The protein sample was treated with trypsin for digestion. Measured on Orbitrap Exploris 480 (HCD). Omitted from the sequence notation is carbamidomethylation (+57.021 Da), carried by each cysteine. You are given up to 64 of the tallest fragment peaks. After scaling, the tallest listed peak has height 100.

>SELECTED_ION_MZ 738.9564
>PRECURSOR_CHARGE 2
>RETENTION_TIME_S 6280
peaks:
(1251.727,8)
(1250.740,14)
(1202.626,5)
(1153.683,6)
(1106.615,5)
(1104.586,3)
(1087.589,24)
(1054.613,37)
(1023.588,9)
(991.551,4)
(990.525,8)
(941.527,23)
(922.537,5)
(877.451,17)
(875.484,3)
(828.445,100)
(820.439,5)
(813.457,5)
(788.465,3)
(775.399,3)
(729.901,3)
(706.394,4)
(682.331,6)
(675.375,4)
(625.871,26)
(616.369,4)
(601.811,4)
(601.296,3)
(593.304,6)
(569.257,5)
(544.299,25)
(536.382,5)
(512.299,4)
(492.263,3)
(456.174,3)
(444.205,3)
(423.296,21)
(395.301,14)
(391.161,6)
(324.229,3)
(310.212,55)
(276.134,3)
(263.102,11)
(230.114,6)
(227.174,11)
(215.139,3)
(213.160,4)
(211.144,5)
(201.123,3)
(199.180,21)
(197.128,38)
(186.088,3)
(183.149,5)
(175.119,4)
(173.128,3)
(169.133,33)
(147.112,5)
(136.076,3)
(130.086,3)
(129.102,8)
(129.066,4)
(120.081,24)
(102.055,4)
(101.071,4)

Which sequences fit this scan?
- LIPVLIPDNEILK | almost certain

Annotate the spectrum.
- immonium E, 102.055
- y1-H2O, 129.102
- y1-NH3, 130.086
- y1, 147.112
- internal-PV-CO, 169.133
- internal-IP-CO, 183.149
- internal-PV, 197.128
- a2, 199.180
- internal-IP, 211.144
- internal-VL, 213.160
- b2, 227.174
- internal-IPV, 310.212
- b3, 324.229
- a4, 395.301
- b4, 423.296
- internal-PDNE, 456.174
- b5, 536.382
- internal-PDNEI, 569.257
- y5, 616.369
- y11++, 625.871
- y7, 828.445
- y8, 941.527
- y9, 1054.613
- b10-NH3, 1087.589
- y10, 1153.683
- y11, 1250.740
Further peaks fit a co-eluting peptide: GAFDPLGNLTLM[Oxidation]GR/2 at m/z 739.37, with b2 129.066, y1 175.119, b3 276.134, b4 391.161, y4 492.263, y5 593.304, b6 601.296, y6 706.394, y7 820.439, y8 877.451, y11 1202.626